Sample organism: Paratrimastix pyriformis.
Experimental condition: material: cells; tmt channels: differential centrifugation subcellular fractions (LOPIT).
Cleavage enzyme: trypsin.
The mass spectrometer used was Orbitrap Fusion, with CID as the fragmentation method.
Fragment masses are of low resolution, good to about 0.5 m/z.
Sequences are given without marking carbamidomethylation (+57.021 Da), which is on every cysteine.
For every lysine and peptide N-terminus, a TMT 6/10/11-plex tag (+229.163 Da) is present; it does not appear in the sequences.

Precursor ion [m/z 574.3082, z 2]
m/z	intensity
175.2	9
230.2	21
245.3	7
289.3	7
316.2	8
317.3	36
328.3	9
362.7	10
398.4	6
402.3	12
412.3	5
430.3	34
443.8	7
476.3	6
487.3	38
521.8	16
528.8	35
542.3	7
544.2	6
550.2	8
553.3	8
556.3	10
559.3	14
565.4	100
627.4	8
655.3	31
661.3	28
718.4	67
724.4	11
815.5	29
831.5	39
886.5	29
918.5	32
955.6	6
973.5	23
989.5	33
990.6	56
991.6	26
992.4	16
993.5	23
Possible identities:
  SLGPACASR (99%)
Calculated monoisotopic mass: 1146.6018 Da
Error: +0.0 ppm
Intensity explained: 60%
Observed mass: 1146.602 Da
Order not fixed by the main ion series: P4-A5
Labelled peaks:
- 175.2: y1
- 245.3: y2-17
- 289.3: a1
- 316.2: y3-17
- 317.3: b1
- 402.3: a2
- 412.3: b2-18
- 430.3: b2
- 476.3: y4-17
- 487.3: b3
- 565.4: parent-18^2
- 627.4: a5
- 655.3: b5
- 661.3: y6
- 718.4: y7
- 815.5: b6
- 831.5: y8
- 886.5: b7
- 955.6: b8-18
- 973.5: b8